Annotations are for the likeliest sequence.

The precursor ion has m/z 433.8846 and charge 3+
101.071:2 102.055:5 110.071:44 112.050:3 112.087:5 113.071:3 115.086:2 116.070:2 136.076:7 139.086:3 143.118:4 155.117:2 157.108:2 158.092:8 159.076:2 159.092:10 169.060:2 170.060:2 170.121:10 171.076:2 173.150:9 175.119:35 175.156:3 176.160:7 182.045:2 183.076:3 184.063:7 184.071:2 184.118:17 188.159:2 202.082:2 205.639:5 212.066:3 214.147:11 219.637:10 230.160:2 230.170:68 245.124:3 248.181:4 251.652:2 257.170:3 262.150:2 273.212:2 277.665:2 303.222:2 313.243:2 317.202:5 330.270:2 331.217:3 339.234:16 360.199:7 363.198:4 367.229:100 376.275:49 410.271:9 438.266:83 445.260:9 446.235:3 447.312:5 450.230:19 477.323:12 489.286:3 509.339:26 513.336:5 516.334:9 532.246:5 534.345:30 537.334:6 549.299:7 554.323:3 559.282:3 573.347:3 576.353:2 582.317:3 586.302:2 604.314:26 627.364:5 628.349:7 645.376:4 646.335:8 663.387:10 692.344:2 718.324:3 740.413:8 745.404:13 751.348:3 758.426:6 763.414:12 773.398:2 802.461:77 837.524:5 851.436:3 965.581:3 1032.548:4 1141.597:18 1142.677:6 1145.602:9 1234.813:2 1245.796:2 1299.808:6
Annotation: cleaved tag (230.170), y1 (175.119), b4 (604.314), y4 (450.230), y1-NH3 (158.092), y5 (549.299), immonium R-NH3 (112.087), y3 (363.198), b5 (751.348), b1 (331.217), y2-NH3 (245.124), b3 (489.286), y1-H2O (157.108), y2 (262.150), b4-H2O (586.302), a1 (303.222)
Peptide: (tmt)-TASDM(ox)VSTSR 90%
Modifications: a TMT 6/10/11-plex tag on the N-terminus and oxidation on M5 | Elemental formula: C48[13C]4H91N14[15N]O21S | Precursor mass error: -1.5 ppm | Bond coverage: 8 of 9 | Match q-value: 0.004 | From protein: 26S proteasome non-ATPase regulatory subunit 12 (PSMD12, O00232) | Measured neutral mass: 1298.632 Da | Stretches of unproven order: A2-S3

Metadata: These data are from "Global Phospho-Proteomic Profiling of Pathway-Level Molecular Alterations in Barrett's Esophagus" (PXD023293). The analysed material came from Homo sapiens. The sample: material: esophageal biopsy; multiplexed: Barrett's esophagus, paired adjacent normal and non-Barrett's control biopsies. The digest was prepared with trypsin. Instrument of acquisition: Q Exactive HF-X. Multiply charged fragments may be listed at their singly charged m/z, since the data were charge-deconvoluted.